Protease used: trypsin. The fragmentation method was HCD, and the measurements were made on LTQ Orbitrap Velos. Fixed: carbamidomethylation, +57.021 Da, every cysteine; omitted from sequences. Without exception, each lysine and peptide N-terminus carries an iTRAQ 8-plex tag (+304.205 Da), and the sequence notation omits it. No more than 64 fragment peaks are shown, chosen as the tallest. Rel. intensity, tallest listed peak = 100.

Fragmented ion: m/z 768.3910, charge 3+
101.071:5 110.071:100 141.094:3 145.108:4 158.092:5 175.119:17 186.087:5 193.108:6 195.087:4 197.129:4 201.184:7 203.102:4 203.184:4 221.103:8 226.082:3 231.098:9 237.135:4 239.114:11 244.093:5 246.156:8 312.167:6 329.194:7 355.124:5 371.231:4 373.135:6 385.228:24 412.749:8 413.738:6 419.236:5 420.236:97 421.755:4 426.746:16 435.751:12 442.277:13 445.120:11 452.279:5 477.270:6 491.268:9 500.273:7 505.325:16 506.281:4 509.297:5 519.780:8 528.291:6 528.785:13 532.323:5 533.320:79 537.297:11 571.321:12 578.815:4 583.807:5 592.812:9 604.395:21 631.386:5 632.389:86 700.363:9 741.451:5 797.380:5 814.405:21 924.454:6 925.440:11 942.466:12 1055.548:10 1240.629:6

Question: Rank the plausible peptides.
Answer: DLVHTEGQLQNEEIM[+15.9949]AR (prob. 0.99)

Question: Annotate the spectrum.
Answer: 101.071 is immonium Q, 110.071 is immonium H, 158.092 is y1-17, 175.119 is y1, 186.087 is int(GQ), 203.102 is int(TE-28), 221.103 is int(HT-18), 226.082 is int(NE-18), 231.098 is int(TE), 237.135 is int(VH), 239.114 is int(HT), 244.093 is int(NE), 246.156 is y2, 329.194 is y3-64, 355.124 is int(NEE-18), 373.135 is int(NEE), 385.228 is b4^2+, 420.236 is b1, 426.746 is b5-18^2+, 435.751 is b5^2+, 442.277 is y4-64, 491.268 is b6-18^2+, 500.273 is b6^2+, 505.325 is a2, 506.281 is y4, 519.780 is b7-18^2+, 528.785 is b7^2+, 533.320 is b2, 571.321 is y5-64, 583.807 is b8-18^2+, 592.812 is b8^2+, 604.395 is a3, 632.389 is b3, 700.363 is y6-64, 814.405 is y7-64, 942.466 is y16^2+, 1055.548 is y9-64, 1240.629 is y11-64